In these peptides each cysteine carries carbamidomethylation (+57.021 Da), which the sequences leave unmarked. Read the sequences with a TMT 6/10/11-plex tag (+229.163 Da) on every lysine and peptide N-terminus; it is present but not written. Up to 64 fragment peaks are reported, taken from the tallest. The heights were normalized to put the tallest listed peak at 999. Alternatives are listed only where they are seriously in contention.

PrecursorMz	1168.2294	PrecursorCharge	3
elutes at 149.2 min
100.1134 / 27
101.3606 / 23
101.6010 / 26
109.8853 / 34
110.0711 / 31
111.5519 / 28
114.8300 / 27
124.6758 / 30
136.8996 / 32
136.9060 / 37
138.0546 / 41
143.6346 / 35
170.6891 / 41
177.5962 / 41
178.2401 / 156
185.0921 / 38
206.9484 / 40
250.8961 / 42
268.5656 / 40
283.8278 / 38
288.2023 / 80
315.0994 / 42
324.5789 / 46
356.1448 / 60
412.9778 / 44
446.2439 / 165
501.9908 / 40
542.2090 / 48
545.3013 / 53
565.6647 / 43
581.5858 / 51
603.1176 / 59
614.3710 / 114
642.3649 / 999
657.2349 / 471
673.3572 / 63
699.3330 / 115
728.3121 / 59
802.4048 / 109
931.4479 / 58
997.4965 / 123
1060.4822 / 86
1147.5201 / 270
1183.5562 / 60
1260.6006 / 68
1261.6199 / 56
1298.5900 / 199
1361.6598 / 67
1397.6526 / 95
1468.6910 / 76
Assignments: 288.2023 -> y2, 545.3013 -> y4, 673.3572 -> y5, 802.4048 -> y6, 931.4479 -> y7, 1060.4822 -> y8, 1147.5201 -> y9, 1260.6006 -> y10, 1361.6598 -> y11, 446.2439 -> b2, 642.3649 -> b4, 997.4965 -> b7, 1183.5562 -> b9, 1298.5900 -> b10, 1397.6526 -> b11, 1468.6910 -> b12, 614.3710 -> a4, 356.1448 -> int PEE, 542.2090 -> int PEEGE, 657.2349 -> int PEEGED
Potential peptides:
* TDPVPEEGEDVAATISATETLSEEEQQELR - 99%
Mods: only the fixed ones; Theoretical neutral mass: 3501.6685 Da; Precursor mass error: -0.6 ppm; Matched intensity: 71%; Bond coverage: 16 of 29; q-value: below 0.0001; Organism: Felis catus; Residues the ladder does not order: T1-D2, P3-V4, P5-E7, G8-E9, A13-E19, Q27-E28, L29-R30

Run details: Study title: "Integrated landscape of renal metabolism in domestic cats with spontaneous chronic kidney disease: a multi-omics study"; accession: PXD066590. The sample material stems from Felis catus. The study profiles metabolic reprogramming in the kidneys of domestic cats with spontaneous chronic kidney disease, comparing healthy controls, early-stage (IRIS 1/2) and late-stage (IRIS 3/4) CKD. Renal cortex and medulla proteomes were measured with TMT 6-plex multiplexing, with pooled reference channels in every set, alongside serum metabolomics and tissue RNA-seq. The sample: material: kidney cortex. Enzyme used for proteolysis: trypsin. Run on Orbitrap Fusion Lumos.